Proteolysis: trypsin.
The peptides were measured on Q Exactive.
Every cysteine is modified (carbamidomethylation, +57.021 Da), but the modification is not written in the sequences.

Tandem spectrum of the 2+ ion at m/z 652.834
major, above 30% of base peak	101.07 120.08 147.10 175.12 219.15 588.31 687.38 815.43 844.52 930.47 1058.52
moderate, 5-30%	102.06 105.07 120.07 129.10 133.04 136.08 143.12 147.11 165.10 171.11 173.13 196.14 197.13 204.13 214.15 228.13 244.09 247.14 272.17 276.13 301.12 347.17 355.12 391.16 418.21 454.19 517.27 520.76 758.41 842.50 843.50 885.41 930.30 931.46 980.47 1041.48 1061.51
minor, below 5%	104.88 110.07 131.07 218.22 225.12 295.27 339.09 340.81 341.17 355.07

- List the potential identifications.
  VFQDGAVAVAGDR 0.99

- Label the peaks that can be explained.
  175.12 y1, 347.17 y3, 418.21 y4, 517.27 y5, 588.31 y6, 687.38 y7, 758.41 y8, 815.43 y9, 930.47 y10, 1058.52 y11, 247.14 b2, 1041.48 y11-NH3, 520.76 y11-H2O^2, 219.15 a2, 143.12 int. AV-CO, 171.11 int. AV, 228.13 int. GAV, 244.09 int. QD, 276.13 int. FQ, 301.12 int. QDG, 391.16 int. FQD, 101.07 imm. Q, 120.08 imm. F

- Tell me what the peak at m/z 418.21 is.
  At m/z 418.21: y4, corresponding to the last 4 residues (AGDR), charge 1+.

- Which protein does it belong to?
  Amidohydrolase family protein, expressed (LOC_Os12g28270, Q2QRA2), residues 28 to 40.